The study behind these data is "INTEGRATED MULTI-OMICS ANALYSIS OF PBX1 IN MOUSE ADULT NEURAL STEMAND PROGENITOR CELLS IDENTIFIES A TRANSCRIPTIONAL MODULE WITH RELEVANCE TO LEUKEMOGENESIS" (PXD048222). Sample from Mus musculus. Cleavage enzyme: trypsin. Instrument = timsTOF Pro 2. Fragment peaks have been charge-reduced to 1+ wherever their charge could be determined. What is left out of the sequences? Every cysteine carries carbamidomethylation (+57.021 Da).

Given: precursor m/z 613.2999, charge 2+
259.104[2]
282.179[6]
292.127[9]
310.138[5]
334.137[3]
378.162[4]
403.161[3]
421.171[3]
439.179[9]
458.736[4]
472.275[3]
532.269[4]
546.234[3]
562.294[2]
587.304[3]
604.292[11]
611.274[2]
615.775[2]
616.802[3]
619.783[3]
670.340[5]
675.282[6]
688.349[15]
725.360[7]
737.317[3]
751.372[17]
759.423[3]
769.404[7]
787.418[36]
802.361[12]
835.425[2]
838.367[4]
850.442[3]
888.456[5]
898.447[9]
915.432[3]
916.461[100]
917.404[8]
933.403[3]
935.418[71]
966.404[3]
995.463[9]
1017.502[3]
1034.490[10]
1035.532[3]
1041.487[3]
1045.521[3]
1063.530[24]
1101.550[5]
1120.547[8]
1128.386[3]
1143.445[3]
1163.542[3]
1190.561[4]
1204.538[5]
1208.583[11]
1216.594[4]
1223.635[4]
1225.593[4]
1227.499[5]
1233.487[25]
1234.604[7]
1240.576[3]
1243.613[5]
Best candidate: KITEDTVEFGS (confidence 99%)
PTMs: none | Precursor error: -1.8 ppm | Explained intensity: 49% | Bonds covered: 7 of 10 | Protein: ATP-binding cassette sub-family D member 3 (Abcd3, P55096) | Residues: 649-659 | Protein's organism: Mus musculus | Precursor neutral mass: 1224.585 Da
Ion assignments: y3 +FGS 310.138, y4 +E 439.179, b4 472.275, b5 +D 587.304, b6 +T 688.349, b7 +V 787.418, b8 +E 916.461, b8(2+) 458.736, b9 +F 1063.530, b9(2+) 532.269, b10 +G 1120.547, y3-H2O 292.127, y4-H2O 421.171, y9-H2O 966.404, b6-H2O 670.340, b7-H2O 769.404, b8-H2O 898.447, b9-H2O 1045.521, a7 759.423, a9 1035.532, p-H2O(2+) 604.292, p 1225.593, int EFG 334.137